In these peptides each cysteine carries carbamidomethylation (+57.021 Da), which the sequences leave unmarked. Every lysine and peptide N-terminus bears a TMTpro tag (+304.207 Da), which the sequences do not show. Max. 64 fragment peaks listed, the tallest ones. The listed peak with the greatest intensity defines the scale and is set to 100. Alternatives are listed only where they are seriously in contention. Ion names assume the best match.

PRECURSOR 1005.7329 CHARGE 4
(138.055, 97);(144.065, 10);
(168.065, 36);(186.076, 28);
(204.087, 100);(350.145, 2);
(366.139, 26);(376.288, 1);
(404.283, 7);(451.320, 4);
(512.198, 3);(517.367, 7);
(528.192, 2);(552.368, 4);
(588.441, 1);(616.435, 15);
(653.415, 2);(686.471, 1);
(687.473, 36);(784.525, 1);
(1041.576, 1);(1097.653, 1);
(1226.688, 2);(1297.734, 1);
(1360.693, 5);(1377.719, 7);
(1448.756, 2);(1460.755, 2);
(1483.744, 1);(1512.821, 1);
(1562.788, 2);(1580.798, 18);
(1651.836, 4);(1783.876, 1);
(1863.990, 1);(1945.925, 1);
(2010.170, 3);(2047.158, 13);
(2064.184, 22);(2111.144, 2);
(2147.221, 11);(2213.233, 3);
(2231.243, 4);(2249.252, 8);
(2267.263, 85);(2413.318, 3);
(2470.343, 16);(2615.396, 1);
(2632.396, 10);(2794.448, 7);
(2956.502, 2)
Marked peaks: y1 = 451.320 | y2 = 552.368 | y3 = 653.415 | y10 = 1377.719 | y11 = 1448.756 | b1 = 404.283 | b2 = 517.367 | b3 = 616.435 | b4 = 687.473 | b5 = 784.525 | b8 = 1097.653 | b9 = 1226.688 | b10 = 1297.734 | b12 = 1512.821 | y10-17 = 1360.693 | a1 = 376.288 | a3 = 588.441 | ox HexNAc fragment = 138.055 | ox HexNAc fragment = 144.065 | ox HexNAc-2H2O = 168.065 | ox HexNAc-H2O = 186.076 | ox HexNAc = 204.087 | ox HexHexNAc = 366.139 | ox HexHexNAcFuc = 512.198 | ox Hex2HexNAc = 528.192 | Y0 = 2064.184 | Y1 = 2267.263 | Y1+Fuc = 2413.318 | Y2 = 2470.343 | Y3 = 2632.396 | Y4 = 2794.448 | Y5 = 2956.502
Putative IDs:
* VLVAPPSEEANTTK, glycosylated (about 1956 Da of glycan, composition uncertain), probability 90%
Precursor neutral mass: 4018.902 Da

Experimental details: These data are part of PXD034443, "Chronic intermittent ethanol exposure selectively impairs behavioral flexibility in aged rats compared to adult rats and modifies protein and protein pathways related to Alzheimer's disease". The sample derives from Rattus norvegicus. The sample: material: hippocampus; time: young adult (8 weeks old at start); tmt mix: ethanol gavage and water gavage rats; fraction: 2. Digestion enzyme: trypsin. MS instrument: Q Exactive HF.